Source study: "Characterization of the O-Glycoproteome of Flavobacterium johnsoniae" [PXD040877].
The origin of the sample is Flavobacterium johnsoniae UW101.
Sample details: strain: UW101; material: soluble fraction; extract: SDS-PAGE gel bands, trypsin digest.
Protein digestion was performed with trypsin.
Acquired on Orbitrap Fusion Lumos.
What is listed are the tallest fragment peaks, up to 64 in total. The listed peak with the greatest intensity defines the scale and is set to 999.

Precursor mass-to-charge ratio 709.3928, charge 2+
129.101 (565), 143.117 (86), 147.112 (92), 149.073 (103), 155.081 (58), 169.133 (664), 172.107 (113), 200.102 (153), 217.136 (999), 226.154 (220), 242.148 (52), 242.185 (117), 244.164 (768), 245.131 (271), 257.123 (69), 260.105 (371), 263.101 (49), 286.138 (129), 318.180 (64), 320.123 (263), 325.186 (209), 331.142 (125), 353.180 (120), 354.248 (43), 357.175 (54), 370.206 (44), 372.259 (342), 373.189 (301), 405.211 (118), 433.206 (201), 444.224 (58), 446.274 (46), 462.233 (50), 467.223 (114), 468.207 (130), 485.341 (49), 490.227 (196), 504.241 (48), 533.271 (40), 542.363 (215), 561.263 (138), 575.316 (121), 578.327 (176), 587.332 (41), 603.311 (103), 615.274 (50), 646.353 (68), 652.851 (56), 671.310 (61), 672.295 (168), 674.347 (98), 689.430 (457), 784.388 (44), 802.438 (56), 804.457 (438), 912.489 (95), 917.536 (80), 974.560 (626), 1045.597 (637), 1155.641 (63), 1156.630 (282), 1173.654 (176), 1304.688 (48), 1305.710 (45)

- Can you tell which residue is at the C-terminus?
  K, that is, lysine.

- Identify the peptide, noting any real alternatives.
  IMQAGIDFGLKPK
Reliability: confident, 99%
Other possibilities: nothing close

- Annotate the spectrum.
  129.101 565 y1-H2O
143.117 86 ?
147.112 92 y1
149.073 103 ?
155.081 58 ?
169.133 664 ?
172.107 113 internal QA-CO
200.102 153 internal QA
217.136 999 a2
226.154 220 y2-H2O
242.148 52 internal AGI
242.185 117 internal LK
244.164 768 y2
245.131 271 b2
257.123 69 internal QAG
260.105 371 internal MQ
263.101 49 internal DF
286.138 129 internal GID
318.180 64 internal FGL
320.123 263 internal DFG
325.186 209 ?
331.142 125 internal MQA
353.180 120 ?
354.248 43 y3-H2O
357.175 54 internal AGID
370.206 44 internal QAGI
372.259 342 y3
373.189 301 b3
405.211 118 ?
433.206 201 internal GIDF
444.224 58 b4
446.274 46 internal FGLK
462.233 50 ?
467.223 114 ?
468.207 130 ?
485.341 49 y4
490.227 196 ?
504.241 48 ?
533.271 40 ?
542.363 215 y5
561.263 138 ?
575.316 121 ?
578.327 176 y11-H2O++
587.332 41 y11++
603.311 103 ?
615.274 50 ?
646.353 68 ?
652.851 56 y12++
671.310 61 ?
672.295 168 ?
674.347 98 ?
689.430 457 y6
784.388 44 ?
802.438 56 ?
804.457 438 y7
912.489 95 ?
917.536 80 y8
974.560 626 y9
1045.597 637 y10
1155.641 63 y11-H2O
1156.630 282 ?
1173.654 176 y11
1304.688 48 y12
1305.710 45 ?

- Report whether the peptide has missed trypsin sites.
  There are none.

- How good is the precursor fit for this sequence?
  The error is -6.2 ppm, given a calculated m/z of 709.3972.